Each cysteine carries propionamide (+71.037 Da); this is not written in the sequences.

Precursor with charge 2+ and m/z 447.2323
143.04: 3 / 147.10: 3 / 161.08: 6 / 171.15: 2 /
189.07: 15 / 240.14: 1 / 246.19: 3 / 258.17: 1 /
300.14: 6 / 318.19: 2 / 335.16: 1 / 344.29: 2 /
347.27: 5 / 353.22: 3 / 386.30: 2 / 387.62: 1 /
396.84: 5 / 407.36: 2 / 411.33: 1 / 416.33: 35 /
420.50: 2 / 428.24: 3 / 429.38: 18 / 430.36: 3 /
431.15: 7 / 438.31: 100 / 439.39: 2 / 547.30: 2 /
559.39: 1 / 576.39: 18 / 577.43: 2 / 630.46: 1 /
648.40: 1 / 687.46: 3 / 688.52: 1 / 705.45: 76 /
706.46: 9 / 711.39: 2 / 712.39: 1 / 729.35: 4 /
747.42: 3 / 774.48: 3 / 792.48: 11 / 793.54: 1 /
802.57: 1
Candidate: TSEQTTVK - 99%
Theoretical neutral mass: 892.4502 Da
Matched intensity: 76%
Cleavages seen: 6 of 7
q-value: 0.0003
Protein: Histidine--tRNA ligase (hisS, Q183H5)
Location: 401-408
Protein's organism: Clostridioides difficile
Precursor neutral mass: 892.450 Da
Peak labels:
  147.10 y1
  161.08 a2
  171.15 b2-H2O
  189.07 b2
  246.19 y2
  300.14 b3-H2O
  347.27 y3
  353.22 y6^2
  396.84 y7^2
  428.24 b4-H2O
  438.31 precursor-H2O^2
  547.30 b5
  576.39 y5
  577.43 y5 isotope
  687.46 y6-H2O
  688.52 y6-H2O isotope
  705.45 y6
  706.46 y6 isotope
  729.35 b7-H2O
  747.42 b7
  774.48 y7-H2O
  792.48 y7
  793.54 y7 isotope

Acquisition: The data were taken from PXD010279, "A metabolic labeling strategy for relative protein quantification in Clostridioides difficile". Sample source (organism): Clostridioides difficile 630. Experimental condition: strain: 630Δerm; material: cells; extract: cytosolic protein fraction; medium: brain heart infusion (BHI) complex medium; time: late exponential phase; internal standard: 15N-labelled cells grown on 15N-CDCM. Proteolytic enzyme: trypsin. Spectra were recorded on LTQ Orbitrap Velos using CID fragmentation. Fragment masses are of low resolution, good to about 0.5 m/z.